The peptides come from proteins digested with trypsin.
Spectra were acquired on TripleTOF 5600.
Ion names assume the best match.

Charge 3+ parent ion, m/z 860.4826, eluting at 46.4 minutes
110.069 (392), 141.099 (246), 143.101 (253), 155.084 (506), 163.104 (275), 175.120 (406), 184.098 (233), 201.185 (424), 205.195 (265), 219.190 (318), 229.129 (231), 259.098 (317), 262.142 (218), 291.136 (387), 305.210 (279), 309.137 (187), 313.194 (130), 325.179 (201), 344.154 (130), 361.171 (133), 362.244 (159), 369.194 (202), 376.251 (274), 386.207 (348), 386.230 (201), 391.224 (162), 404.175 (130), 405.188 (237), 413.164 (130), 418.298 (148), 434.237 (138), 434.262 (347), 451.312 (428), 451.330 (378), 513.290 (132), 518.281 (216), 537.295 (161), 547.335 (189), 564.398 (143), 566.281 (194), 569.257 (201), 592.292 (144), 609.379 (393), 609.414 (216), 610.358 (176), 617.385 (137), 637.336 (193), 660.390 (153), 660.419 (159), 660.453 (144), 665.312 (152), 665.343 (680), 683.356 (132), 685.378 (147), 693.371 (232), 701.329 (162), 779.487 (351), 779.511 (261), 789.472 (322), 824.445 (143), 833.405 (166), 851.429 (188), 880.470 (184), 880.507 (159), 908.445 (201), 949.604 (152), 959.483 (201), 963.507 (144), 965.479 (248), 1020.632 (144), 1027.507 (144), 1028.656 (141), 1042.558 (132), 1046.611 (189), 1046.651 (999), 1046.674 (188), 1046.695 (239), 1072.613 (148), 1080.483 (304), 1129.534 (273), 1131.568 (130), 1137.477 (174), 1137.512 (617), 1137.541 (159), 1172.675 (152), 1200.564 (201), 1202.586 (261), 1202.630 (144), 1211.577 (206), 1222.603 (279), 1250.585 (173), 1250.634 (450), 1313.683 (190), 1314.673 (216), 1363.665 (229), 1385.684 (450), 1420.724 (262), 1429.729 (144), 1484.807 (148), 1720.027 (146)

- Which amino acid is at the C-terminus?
  Lysine, K.

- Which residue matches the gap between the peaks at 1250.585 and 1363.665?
  The two peaks differ by 113.080; this matches leucine or isoleucine (L/I), residue mass 113.084.

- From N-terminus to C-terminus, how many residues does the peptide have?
  It contains 21 residues.

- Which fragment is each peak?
  - y1, 451.312
- y3, 609.379
- y5, 779.487
- y7, 949.604
- y8, 1046.651
- b4, 665.343
- b5, 851.429
- b6, 908.445
- b7, 965.479
- b8, 1080.483
- b9, 1137.512
- b10, 1250.585
- b11, 1363.665
- b12, 1420.724
- y8-H2O, 1028.656
- b3-H2O, 518.281
- b5-H2O, 833.405
- a10, 1222.603
- intact tag, 305.210

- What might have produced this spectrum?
  [+304.2054]-GSSEWGGDGLIGLPGLGLGTK[+304.2054] (firm)